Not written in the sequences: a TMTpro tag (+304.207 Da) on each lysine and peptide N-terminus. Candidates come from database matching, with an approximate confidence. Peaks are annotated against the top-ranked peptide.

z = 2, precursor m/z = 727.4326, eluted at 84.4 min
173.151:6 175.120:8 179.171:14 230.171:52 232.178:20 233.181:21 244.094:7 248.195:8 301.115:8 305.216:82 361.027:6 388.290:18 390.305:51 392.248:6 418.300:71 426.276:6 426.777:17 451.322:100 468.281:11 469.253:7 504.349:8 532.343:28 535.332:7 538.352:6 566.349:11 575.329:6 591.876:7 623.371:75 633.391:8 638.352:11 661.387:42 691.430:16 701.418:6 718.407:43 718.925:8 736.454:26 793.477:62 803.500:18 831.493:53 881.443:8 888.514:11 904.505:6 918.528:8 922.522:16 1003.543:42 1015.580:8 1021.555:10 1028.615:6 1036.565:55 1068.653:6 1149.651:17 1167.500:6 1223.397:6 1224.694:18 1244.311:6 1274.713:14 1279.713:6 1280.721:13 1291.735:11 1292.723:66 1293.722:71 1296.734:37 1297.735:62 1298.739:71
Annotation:
  451.322 y1
  566.349 y2
  623.371 y3
  736.454 y4
  793.477 y5
  922.522 y6
  1036.565 y7
  418.300 b1
  532.343 b2
  661.387 b3
  718.407 b4
  831.493 b5
  888.514 b6
  1003.543 b7
  904.505 y6-18
  390.305 a1
  504.349 a2
  633.391 a3
  803.500 a5
  718.925 prec-17^2
  244.094 internal NE
  301.115 internal NEG
  305.216 tag ion
Top candidate: INEGIGDK - almost certain
Precursor error: +5.0 ppm
Bonds covered: 7 of 7
Organism: Mus musculus
Measured neutral mass: 1452.851 Da

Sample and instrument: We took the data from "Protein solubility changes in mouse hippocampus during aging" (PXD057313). This sample is of Mus musculus origin. Experimental condition: run type: fraction series; material: hippocampus; fraction: 40. Proteolysis was carried out with trypsin. Which instrument and fragmentation? Orbitrap Exploris 480 and HCD.